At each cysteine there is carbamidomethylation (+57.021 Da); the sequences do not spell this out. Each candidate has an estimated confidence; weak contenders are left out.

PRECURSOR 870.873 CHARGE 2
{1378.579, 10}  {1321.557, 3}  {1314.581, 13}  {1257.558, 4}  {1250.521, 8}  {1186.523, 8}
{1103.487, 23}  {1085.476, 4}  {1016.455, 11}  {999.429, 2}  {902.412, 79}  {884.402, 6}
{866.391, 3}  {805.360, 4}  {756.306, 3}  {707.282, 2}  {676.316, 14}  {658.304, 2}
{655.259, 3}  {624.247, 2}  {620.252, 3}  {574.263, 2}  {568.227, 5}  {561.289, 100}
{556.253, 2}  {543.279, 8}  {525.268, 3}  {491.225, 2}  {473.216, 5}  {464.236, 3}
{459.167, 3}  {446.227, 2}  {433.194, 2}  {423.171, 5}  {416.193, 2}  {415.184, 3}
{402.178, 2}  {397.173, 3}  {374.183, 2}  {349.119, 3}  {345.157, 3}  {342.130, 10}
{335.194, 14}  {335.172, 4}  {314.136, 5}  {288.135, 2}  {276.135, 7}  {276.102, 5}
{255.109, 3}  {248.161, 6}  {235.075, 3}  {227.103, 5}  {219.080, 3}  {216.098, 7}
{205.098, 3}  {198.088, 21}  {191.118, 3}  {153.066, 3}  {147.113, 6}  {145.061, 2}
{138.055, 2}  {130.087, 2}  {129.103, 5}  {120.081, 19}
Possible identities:
#1 GSAFGAM[Oxidation]SNPEDPESTK [very strong]
PTMs: oxidation on M7 | Theoretical neutral mass: 1739.7308 Da | Matched intensity: 92% | Measured neutral mass: 1739.731 Da | Residues whose order the peaks leave open: G1-S2
Fragment assignments: y1 147.11, y2 248.16, y3 335.19, y4 464.24, y5 561.29, y6 676.32, y7 805.36, y8 902.41, y9 1016.46, y10 1103.49, y11 1250.52, y12 1321.56, y13 1378.58, b2 145.06, b3 216.10, b6 491.23, y1-H2O 129.10, y1-NH3 130.09, y4-H2O 446.23, y5-H2O 543.28, y6-H2O 658.30, y8-H2O 884.40, y9-NH3 999.43, y10-H2O 1085.48, y11-CH4SO 1186.52, y12-CH4SO 1257.56, y13-CH4SO 1314.58, b3-H2O 198.09, b4-H2O 345.16, b5-H2O 402.18, b6-H2O 473.22, b7-CH4SO 574.26, b7-H2O 620.25, b8-H2O 707.28, int FG 205.10, int AM[Oxidation] 219.08, int PE 227.10, int M[Oxidation]S 235.08, int GAM[Oxidation] 276.10, int AFG 276.14, int PES 314.14, int PED 342.13, int M[Oxidation]SN 349.12, int PEST 415.18, int FGAM[Oxidation] 423.17, int PEDPE 568.23, int PEDPES 655.26, Imm-F 120.08

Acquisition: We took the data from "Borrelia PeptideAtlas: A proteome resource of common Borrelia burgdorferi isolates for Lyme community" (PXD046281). Sample from Borreliella burgdorferi. Recorded for this sample: run type: fraction series; strain: B31-5A4; extract: total proteome, high pH reversed-phase fractionation; fraction: fraction 12.